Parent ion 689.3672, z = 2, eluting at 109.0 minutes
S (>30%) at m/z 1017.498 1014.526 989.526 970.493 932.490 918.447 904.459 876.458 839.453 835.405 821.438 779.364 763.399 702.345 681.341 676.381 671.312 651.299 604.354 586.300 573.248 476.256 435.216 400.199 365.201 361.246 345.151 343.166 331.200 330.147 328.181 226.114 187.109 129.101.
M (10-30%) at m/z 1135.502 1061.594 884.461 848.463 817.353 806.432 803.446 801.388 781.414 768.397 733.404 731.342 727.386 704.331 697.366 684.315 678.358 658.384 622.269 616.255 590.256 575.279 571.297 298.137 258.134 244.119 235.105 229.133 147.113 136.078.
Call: [Gln->pyro-Glu]-QALDKYTVDLTK, 0.90
Modifications: cyclisation to pyroglutamate on the N-terminus; Elemental formula: C62H100N14O21; Theoretical neutral mass: 1376.7187 Da; Error: +0.8 ppm; Observed mass: 1376.720 Da; Order not shown by the fragments: Q1-K5, T7-D9, L10-T11
Ion assignments:
ion	m/z
y1-18	129.101
Y immonium	136.078
y1	147.113
b6-17(2+)	343.166
y3	361.246
y6-18	658.384
y6	676.381
b6	702.345
y7-18	821.438
y7	839.453
b8-18	884.461
b9	1017.498

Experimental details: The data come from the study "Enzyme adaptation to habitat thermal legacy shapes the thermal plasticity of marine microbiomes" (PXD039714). The sample: organism: marine sediment microbial community; material: marine sediment proteome. Enzyme: trypsin. MS instrument: TripleTOF 5600.